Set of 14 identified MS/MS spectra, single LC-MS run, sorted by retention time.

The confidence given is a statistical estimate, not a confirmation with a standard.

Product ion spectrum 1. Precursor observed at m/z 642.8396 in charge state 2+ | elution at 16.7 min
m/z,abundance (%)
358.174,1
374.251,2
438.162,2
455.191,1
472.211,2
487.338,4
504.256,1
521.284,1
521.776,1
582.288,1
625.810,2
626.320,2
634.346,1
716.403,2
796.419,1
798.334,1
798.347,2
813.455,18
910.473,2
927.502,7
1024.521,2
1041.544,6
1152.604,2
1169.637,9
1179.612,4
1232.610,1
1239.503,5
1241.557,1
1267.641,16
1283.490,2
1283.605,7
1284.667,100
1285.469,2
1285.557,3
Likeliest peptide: DKNNPNDIAKR (99%)
Bonds covered: 7 of 10; Precursor neutral mass: 1283.665 Da
Ions assigned: 374.251 -> y_3 | 487.338 -> y_4 | 716.403 -> y_6 | 813.455 -> y_7 | 927.502 -> y_8 | 1041.544 -> y_9 | 521.284 -> y_9^2+ | 1169.637 -> y_10 | 358.174 -> b_3 | 472.211 -> b_4 | 798.334 -> b_7 | 796.419 -> y_7-17 | 910.473 -> y_8-17 | 1024.521 -> y_9-17 | 1152.604 -> y_10-17 | 455.191 -> b_4-17 | 1284.667 -> parent

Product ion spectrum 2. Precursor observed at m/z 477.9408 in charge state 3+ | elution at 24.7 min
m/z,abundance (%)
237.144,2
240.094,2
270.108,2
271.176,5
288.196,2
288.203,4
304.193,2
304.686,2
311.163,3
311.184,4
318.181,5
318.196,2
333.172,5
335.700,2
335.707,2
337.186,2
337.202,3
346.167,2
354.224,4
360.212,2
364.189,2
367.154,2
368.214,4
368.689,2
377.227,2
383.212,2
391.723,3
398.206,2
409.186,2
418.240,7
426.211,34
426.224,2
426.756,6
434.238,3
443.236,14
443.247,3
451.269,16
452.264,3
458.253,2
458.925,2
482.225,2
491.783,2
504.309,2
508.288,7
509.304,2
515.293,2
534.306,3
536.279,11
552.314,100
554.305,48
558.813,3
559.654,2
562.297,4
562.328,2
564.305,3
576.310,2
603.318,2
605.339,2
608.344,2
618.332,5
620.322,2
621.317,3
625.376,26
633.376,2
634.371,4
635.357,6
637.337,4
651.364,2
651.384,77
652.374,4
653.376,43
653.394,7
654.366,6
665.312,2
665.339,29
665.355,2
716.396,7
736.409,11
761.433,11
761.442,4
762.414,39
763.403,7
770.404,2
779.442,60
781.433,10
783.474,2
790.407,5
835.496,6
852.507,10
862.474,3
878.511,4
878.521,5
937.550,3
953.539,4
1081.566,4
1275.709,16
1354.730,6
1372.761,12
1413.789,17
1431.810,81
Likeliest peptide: RPGDKVQVTYLR (99%)
Bonds covered: 9 of 11; Precursor neutral mass: 1430.801 Da
Ions assigned: 288.203 -> y_2 | 451.269 -> y_3 | 552.314 -> y_4 | 651.384 -> y_5 | 779.442 -> y_6 | 878.511 -> y_7 | 1275.709 -> y_11 | 311.184 -> b_3 | 426.211 -> b_4 | 554.305 -> b_5 | 653.376 -> b_6 | 781.433 -> b_7 | 271.176 -> y_2-17 | 434.238 -> y_3-17 | 534.306 -> y_4-18 | 633.376 -> y_5-18 | 761.433 -> y_6-18 | 762.414 -> y_6-17 | 409.186 -> b_4-17 | 635.357 -> b_6-18 | 625.376 -> a_6 | 1431.810 -> parent | 270.108 -> int. PGD | 364.189 -> int. VTY | 398.206 -> int. PGDK

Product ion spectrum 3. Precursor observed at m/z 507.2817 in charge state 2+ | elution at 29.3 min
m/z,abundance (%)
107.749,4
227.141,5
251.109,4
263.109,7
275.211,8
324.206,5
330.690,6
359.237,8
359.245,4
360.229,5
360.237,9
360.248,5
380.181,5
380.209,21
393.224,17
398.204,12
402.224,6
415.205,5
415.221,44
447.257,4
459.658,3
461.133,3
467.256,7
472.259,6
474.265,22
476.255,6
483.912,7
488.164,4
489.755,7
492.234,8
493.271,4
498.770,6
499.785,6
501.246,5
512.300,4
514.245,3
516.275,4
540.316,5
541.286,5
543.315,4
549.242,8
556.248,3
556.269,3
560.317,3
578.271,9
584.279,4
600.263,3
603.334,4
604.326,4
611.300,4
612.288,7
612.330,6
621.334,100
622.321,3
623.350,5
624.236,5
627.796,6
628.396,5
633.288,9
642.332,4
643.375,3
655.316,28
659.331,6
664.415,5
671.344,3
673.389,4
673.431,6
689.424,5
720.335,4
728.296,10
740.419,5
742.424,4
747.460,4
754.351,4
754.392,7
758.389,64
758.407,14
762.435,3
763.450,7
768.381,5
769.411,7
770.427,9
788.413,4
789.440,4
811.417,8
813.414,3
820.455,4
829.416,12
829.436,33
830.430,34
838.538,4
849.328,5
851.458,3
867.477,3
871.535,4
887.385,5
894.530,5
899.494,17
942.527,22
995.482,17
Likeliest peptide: AIAHFDIAR (99%)
Bonds covered: 6 of 8; Precursor neutral mass: 1012.549 Da
Ions assigned: 359.237 -> y_3 | 474.265 -> y_4 | 621.334 -> y_5 | 758.389 -> y_6 | 829.436 -> y_7 | 415.221 -> y_7^2+ | 942.527 -> y_8 | 393.224 -> b_4 | 655.316 -> b_6 | 603.334 -> y_5-18 | 811.417 -> y_7-18 | 498.770 -> parent-17^2+

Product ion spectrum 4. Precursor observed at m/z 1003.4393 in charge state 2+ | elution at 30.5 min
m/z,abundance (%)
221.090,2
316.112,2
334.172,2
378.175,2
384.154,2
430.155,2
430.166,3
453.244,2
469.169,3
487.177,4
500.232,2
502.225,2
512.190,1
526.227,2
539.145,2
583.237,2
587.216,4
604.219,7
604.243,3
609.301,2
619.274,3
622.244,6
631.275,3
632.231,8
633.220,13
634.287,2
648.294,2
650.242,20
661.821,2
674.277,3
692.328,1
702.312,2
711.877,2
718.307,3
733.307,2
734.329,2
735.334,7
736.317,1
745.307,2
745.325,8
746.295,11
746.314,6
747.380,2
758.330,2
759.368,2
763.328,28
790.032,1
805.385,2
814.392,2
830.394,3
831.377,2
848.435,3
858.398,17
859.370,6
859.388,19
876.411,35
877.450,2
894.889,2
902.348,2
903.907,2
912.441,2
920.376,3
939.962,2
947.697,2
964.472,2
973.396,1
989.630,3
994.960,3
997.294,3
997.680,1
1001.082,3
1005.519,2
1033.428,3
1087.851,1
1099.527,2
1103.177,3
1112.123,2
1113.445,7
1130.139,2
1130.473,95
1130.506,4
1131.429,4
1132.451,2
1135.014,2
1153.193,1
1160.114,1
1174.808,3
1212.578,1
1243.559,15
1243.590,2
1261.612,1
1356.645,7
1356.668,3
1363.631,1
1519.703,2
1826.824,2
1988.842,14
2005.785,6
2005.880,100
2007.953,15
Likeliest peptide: EDANGYIIPNGENGDENGK (99%)
Bonds covered: 9 of 18; Precursor neutral mass: 2004.864 Da
Ions assigned: 619.274 -> y_6 | 733.307 -> y_7 | 1033.428 -> y_10 | 1130.473 -> y_11 | 1243.559 -> y_12 | 1356.645 -> y_13 | 1519.703 -> y_14 | 316.112 -> b_3 | 430.155 -> b_4 | 487.177 -> b_5 | 650.242 -> b_6 | 763.328 -> b_7 | 876.411 -> b_8 | 902.348 -> y_9-17 | 1113.445 -> y_11-17 | 469.169 -> b_5-18 | 632.231 -> b_6-18 | 633.220 -> b_6-17 | 745.307 -> b_7-18 | 746.295 -> b_7-17 | 858.398 -> b_8-18 | 859.388 -> b_8-17 | 622.244 -> a_6 | 735.334 -> a_7 | 2005.880 -> parent

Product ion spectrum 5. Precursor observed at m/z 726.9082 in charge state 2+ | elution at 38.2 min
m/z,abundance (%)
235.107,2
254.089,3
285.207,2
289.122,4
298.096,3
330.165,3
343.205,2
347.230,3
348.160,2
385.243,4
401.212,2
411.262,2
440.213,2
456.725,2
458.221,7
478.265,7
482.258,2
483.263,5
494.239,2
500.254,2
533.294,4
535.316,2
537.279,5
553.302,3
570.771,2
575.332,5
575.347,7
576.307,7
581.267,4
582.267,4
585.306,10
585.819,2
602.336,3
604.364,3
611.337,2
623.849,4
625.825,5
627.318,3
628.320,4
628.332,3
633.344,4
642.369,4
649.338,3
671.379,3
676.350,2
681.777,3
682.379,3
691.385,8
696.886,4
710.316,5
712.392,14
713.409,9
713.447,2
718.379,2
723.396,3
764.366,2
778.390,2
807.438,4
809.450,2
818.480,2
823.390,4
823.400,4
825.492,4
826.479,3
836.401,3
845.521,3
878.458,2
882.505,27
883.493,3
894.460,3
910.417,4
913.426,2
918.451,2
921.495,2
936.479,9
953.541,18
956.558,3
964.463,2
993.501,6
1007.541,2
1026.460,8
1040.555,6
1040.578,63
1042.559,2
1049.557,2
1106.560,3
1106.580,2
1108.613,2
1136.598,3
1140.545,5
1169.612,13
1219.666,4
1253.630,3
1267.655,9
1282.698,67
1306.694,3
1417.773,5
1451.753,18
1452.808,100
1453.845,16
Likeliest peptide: AVLESAGIHDILSK (99%)
Bonds covered: 13 of 13; Precursor neutral mass: 1451.802 Da
Ions assigned: 347.230 -> y_3 | 575.347 -> y_5 | 712.392 -> y_6 | 825.492 -> y_7 | 882.505 -> y_8 | 953.541 -> y_9 | 1040.578 -> y_10 | 1169.612 -> y_11 | 585.306 -> y_11^2+ | 1282.698 -> y_12 | 691.385 -> y_13^2+ | 628.332 -> b_7 | 878.458 -> b_9 | 993.501 -> b_10 | 1106.580 -> b_11 | 1219.666 -> b_12 | 1306.694 -> b_13 | 576.307 -> y_11-18^2+ | 633.344 -> y_12-17^2+ | 682.379 -> y_13-18^2+ | 482.258 -> b_5-18 | 553.302 -> b_6-18 | 723.396 -> b_8-18 | 718.379 -> parent-17^2+ | 1452.808 -> parent | 330.165 -> int. LES

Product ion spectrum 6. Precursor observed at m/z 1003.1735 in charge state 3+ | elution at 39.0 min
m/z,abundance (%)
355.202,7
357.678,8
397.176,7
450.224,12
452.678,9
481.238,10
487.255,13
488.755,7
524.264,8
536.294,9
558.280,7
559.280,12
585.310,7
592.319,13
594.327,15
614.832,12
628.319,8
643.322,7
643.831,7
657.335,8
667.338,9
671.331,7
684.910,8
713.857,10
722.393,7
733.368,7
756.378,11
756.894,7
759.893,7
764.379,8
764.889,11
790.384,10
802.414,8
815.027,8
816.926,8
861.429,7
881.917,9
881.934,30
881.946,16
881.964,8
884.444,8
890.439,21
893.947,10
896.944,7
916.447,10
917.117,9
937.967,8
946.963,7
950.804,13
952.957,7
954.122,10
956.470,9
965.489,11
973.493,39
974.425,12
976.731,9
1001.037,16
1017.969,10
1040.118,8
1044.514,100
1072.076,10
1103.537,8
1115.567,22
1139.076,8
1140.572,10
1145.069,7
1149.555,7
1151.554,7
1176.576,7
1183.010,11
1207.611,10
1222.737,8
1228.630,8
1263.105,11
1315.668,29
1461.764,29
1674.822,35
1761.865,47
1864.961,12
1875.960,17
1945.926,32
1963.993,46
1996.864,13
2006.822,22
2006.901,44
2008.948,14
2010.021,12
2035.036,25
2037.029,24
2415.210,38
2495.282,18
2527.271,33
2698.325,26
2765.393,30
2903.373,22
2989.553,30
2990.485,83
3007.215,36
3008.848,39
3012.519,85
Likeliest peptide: IENGVNTRPQATYTFSLAAGNAHIGNYK (99%)
Bonds covered: 15 of 27; Precursor neutral mass: 3006.499 Da
Ions assigned: 481.238 -> y_4 | 594.327 -> y_5 | 802.414 -> y_7 | 916.447 -> y_8 | 973.493 -> y_9 | 487.255 -> y_9^2+ | 1044.514 -> y_10 | 1115.567 -> y_11 | 558.280 -> y_11^2+ | 1228.630 -> y_12 | 614.832 -> y_12^2+ | 1315.668 -> y_13 | 1140.572 -> y_21^2+ | 2495.282 -> y_23 | 2765.393 -> y_26 | 884.444 -> b_8 | 890.439 -> b_16^2+ | 946.963 -> b_17^2+ | 1963.993 -> b_18 | 2035.036 -> b_19 | 1103.537 -> b_21^2+ | 1139.076 -> b_22^2+ | 1207.611 -> b_23^2+ | 2527.271 -> b_24 | 2698.325 -> b_26 | 357.678 -> y_6-17^2+ | 450.224 -> y_8-17^2+ | 956.470 -> y_9-17 | 2008.948 -> y_19-18 | 397.176 -> b_4-17 | 713.857 -> b_13-18^2+ | 764.379 -> b_14-18^2+ | 1674.822 -> b_15-18 | 1761.865 -> b_16-18 | 881.917 -> b_16-17^2+ | 1875.960 -> b_17-17 | 937.967 -> b_17-18^2+

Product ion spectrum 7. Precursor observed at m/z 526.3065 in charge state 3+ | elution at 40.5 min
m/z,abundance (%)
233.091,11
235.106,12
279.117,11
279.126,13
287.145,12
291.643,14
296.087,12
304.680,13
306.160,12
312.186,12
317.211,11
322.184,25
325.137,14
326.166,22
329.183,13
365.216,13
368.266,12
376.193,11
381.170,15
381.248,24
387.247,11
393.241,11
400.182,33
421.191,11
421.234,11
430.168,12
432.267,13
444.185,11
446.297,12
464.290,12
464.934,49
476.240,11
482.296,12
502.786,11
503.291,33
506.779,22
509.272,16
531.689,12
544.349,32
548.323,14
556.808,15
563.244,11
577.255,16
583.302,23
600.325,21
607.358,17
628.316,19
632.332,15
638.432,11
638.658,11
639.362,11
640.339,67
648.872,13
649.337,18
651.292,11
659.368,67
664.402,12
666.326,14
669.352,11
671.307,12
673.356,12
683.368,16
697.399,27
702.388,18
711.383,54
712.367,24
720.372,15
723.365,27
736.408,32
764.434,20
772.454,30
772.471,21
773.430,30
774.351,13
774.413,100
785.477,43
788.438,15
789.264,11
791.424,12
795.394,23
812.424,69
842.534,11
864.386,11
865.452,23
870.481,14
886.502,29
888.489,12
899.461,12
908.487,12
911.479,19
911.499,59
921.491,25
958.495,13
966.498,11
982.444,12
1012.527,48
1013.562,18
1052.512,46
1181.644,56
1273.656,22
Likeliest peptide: AIPLAVTVTAHDLQK (90%)
Bonds covered: 7 of 14; Precursor neutral mass: 1575.898 Da
Ions assigned: 503.291 -> y_4 | 640.339 -> y_5 | 711.383 -> y_6 | 812.424 -> y_7 | 911.499 -> y_8 | 1012.527 -> y_9 | 506.779 -> y_9^2+ | 464.934 -> y_13^3+ | 795.394 -> y_7-17 | 639.362 -> y_12-18^2+

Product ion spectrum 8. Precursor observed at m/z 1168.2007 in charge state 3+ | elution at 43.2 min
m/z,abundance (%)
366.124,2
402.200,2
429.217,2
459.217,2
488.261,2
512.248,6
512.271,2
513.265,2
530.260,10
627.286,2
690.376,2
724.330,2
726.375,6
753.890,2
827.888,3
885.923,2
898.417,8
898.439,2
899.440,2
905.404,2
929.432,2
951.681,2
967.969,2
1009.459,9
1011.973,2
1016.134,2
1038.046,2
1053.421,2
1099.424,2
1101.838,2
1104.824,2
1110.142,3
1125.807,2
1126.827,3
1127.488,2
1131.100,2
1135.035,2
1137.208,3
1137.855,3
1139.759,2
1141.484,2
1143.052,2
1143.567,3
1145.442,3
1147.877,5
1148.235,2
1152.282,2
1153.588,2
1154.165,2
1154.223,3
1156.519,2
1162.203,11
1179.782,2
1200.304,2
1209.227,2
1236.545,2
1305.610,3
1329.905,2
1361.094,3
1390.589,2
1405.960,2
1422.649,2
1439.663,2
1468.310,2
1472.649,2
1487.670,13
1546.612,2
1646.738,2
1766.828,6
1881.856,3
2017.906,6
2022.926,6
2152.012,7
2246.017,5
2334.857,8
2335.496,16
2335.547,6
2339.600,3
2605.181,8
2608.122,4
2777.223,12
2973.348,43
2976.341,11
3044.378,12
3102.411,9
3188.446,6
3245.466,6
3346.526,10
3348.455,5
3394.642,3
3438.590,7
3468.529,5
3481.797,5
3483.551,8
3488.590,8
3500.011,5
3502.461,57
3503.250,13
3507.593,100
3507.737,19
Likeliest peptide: GVTGSGAPVGDPFDIDYVAHEM[Oxidation]GHQFGANHTFR (90%)
Bonds covered: 10 of 32; Precursor neutral mass: 3501.580 Da
Ions assigned: 2017.906 -> y_17 | 1009.459 -> y_17^2+ | 2246.017 -> y_19 | 2605.181 -> y_22 | 2777.223 -> y_24 | 2973.348 -> y_26 | 3044.378 -> y_27 | 3188.446 -> y_29 | 3245.466 -> y_30 | 3346.526 -> y_31 | 402.200 -> b_5 | 459.217 -> b_6 | 530.260 -> b_7 | 726.375 -> b_9 | 898.417 -> b_11 | 512.248 -> b_7-18 | 1162.203 -> parent-18^3+

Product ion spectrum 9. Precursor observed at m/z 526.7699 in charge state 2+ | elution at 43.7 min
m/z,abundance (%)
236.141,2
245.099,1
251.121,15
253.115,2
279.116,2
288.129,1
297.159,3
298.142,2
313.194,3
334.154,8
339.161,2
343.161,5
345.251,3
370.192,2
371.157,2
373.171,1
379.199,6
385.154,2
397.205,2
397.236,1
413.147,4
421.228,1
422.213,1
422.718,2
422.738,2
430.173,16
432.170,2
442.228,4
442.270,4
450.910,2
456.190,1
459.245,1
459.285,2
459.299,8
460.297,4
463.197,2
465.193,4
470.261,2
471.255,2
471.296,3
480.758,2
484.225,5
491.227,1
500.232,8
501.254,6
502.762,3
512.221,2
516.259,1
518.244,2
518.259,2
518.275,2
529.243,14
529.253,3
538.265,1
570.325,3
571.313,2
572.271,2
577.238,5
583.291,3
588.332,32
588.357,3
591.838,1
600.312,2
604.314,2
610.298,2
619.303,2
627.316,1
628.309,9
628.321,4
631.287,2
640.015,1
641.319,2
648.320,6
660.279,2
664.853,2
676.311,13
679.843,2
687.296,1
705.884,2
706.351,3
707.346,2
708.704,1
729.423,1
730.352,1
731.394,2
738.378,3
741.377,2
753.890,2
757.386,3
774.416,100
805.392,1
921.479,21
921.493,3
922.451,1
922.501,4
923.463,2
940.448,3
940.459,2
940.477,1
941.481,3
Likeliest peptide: MFWENVVK (99%)
Bonds covered: 5 of 7; Precursor neutral mass: 1051.525 Da
Ions assigned: 345.251 -> y_3 | 459.299 -> y_4 | 588.332 -> y_5 | 774.416 -> y_6 | 921.479 -> y_7 | 279.116 -> b_2 | 465.193 -> b_3 | 442.270 -> y_4-17 | 570.325 -> y_5-18 | 571.313 -> y_5-17 | 757.386 -> y_6-17 | 379.199 -> y_6-17^2+ | 251.121 -> a_2 | 518.259 -> parent-17^2+ | 334.154 -> int. FW | 343.161 -> int. ENV | 430.173 -> int. WEN | 442.228 -> int. ENVV | 463.197 -> int. FWE | 529.243 -> int. WENV | 577.238 -> int. FWEN

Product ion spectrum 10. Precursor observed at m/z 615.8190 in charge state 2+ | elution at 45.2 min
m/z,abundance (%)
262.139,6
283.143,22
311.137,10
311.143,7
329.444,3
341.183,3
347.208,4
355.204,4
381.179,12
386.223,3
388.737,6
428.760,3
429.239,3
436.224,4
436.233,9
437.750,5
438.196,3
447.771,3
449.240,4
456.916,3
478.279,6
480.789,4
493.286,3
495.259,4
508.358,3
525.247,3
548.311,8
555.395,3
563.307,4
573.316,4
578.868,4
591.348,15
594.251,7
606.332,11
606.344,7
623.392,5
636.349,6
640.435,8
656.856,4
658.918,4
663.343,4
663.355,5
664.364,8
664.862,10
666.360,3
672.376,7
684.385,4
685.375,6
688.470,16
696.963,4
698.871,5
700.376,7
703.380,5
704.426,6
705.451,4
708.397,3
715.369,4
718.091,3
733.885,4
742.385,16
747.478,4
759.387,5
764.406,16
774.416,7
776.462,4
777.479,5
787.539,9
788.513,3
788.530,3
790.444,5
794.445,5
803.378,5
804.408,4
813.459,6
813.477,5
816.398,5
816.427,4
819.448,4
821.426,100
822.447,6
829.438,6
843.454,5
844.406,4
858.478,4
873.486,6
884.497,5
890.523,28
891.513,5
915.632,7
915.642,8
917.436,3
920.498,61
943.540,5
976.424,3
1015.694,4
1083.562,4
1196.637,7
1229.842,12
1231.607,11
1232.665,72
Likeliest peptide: FYVGGTGLFGGR (99%)
Bonds covered: 6 of 11; Precursor neutral mass: 1229.623 Da
Ions assigned: 436.233 -> y_4 | 606.332 -> y_6 | 764.406 -> y_8 | 821.426 -> y_9 | 920.498 -> y_10 | 1083.562 -> y_11 | 311.137 -> b_2 | 804.408 -> y_9-17 | 283.143 -> a_2

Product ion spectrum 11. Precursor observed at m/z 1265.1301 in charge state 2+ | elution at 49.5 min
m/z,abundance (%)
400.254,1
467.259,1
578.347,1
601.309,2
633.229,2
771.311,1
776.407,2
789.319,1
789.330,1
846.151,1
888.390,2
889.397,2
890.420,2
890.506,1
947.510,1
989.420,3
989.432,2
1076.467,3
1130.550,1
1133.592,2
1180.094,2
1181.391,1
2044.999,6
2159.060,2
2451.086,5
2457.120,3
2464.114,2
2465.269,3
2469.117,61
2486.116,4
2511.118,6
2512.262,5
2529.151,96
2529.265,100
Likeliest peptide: LGVTNPGTAYYM[Oxidation]LGGAGLDVTSVTR (90%)
Bonds covered: 6 of 24; Precursor neutral mass: 2528.246 Da
Ions assigned: 890.506 -> y_8 | 947.510 -> y_9 | 2044.999 -> y_20 | 2159.060 -> y_21 | 1130.550 -> y_22^2+ | 1180.094 -> y_23^2+ | 467.259 -> b_5-18 | 2529.265 -> parent

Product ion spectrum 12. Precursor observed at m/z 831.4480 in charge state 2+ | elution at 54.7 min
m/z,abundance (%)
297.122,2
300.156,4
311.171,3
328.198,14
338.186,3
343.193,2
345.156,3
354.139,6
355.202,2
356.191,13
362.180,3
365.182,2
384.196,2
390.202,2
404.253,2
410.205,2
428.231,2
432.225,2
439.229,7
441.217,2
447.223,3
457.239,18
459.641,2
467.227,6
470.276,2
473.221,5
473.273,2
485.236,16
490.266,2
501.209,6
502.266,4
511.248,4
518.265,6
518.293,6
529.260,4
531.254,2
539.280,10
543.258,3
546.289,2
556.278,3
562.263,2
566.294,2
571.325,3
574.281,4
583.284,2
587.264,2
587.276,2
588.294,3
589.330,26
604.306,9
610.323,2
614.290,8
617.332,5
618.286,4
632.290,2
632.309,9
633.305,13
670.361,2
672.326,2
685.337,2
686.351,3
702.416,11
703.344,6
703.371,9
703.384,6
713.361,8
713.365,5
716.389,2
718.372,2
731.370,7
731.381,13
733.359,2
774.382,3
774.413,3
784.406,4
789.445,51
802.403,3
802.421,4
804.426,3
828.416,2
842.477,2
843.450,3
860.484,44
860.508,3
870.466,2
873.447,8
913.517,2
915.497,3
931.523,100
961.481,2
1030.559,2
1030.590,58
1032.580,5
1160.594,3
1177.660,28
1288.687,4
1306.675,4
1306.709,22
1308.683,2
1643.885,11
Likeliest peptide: NLGAEM[Oxidation]IKLEQSGKK (90%)
Bonds covered: 4 of 14; Precursor neutral mass: 1660.881 Da
Ions assigned: 789.445 -> y_7 | 1177.660 -> y_10 | 589.330 -> y_10^2+ | 1306.709 -> y_11 | 774.413 -> y_14^2+ | 356.191 -> b_4 | 485.236 -> b_5 | 873.447 -> b_8 | 1288.687 -> y_11-18 | 338.186 -> b_4-18 | 467.227 -> b_5-18 | 428.231 -> b_8-18^2+ | 685.337 -> b_13-18^2+ | 328.198 -> a_4 | 457.239 -> a_5 | 518.265 -> int. EM[Oxidation]IK
Probable co-eluting peptide: GGAGLQFVAASIANSGLK (2+, m/z 830.95): 518.293 -> y_5 | 702.416 -> y_7 | 860.484 -> y_9 | 931.523 -> y_10 | 1030.590 -> y_11

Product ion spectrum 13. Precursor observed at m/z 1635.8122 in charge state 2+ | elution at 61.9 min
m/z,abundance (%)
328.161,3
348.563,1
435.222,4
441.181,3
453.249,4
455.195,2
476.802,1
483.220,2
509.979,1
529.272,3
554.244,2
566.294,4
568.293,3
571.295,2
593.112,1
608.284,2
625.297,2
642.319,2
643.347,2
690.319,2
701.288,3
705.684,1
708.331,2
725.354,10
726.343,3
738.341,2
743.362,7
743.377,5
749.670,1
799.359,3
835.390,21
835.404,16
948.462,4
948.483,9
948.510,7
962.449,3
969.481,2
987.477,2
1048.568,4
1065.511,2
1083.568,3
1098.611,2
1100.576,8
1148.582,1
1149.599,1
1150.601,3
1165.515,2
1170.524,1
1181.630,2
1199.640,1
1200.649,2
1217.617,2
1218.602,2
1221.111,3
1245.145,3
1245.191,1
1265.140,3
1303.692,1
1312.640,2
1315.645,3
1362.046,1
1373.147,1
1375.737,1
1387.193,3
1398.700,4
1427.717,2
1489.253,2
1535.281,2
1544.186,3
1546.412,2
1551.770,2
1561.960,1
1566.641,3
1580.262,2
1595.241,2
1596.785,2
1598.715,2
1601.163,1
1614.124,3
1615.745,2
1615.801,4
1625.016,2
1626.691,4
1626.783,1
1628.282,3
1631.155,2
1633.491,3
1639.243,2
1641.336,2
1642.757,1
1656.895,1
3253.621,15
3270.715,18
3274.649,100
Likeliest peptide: GLGNGTAATPFIVTNEITDSYTVLPGDDYIR (90%)
Bonds covered: 11 of 30; Precursor neutral mass: 3269.610 Da
Ions assigned: 566.294 -> y_4 | 738.341 -> y_6 | 835.390 -> y_7 | 948.483 -> y_8 | 1148.582 -> y_10 | 1398.700 -> y_12 | 642.319 -> b_8 | 743.362 -> b_9 | 987.477 -> b_11 | 1100.576 -> b_12 | 1199.640 -> b_13 | 1596.785 -> y_14-18 | 1427.717 -> y_26-18^2+ | 483.220 -> b_6-17 | 625.297 -> b_8-17 | 725.354 -> b_9-18 | 726.343 -> b_9-17 | 969.481 -> b_11-18 | 1083.568 -> b_12-17 | 1181.630 -> b_13-18 | 1626.783 -> parent-18^2+ | 1200.649 -> b_13 isotope

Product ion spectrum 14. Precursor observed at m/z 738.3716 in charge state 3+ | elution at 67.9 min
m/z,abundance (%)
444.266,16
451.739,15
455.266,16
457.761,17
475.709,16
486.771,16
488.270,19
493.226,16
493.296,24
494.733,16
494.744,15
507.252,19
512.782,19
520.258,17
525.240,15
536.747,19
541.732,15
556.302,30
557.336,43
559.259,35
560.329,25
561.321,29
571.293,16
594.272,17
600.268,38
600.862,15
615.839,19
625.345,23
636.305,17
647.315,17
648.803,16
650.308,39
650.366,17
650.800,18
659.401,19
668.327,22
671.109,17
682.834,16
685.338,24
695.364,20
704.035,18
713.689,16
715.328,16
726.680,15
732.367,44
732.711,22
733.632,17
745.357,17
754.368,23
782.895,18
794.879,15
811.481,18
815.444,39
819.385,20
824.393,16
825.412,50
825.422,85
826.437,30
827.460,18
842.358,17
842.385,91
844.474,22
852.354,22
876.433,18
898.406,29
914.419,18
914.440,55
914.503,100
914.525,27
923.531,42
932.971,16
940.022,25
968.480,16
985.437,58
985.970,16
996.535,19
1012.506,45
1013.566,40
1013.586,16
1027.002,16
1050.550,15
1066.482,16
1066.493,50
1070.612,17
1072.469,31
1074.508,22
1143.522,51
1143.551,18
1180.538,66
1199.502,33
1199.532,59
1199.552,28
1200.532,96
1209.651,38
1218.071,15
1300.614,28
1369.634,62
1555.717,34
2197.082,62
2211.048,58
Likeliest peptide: MKVTVVGAGAVGASC[Carbamidomethyl]AEYIAMK (99%)
Bonds covered: 12 of 21; Precursor neutral mass: 2212.093 Da
Ions assigned: 625.345 -> y_5 | 754.368 -> y_6 | 825.422 -> y_7 | 985.437 -> y_8 | 493.226 -> y_8^2+ | 1072.469 -> y_9 | 536.747 -> y_9^2+ | 1143.522 -> y_10 | 1200.532 -> y_11 | 650.308 -> y_12^2+ | 1555.717 -> y_16 | 914.503 -> b_10 | 457.761 -> b_10^2+ | 1013.586 -> b_11 | 1070.612 -> b_12 | 794.879 -> b_17^2+ | 876.433 -> b_18^2+ | 932.971 -> b_19^2+ | 968.480 -> b_20^2+ | 444.266 -> y_4-18 | 819.385 -> y_17-17^2+ | 826.437 -> b_9-17 | 996.535 -> b_11-17 | 732.367 -> parent-18^3+ | 732.711 -> parent-17^3+

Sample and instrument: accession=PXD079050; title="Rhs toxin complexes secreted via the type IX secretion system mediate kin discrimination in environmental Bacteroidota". Derived from Chryseobacterium nematophagum. The protease used was trypsin. Spectra from timsTOF HT.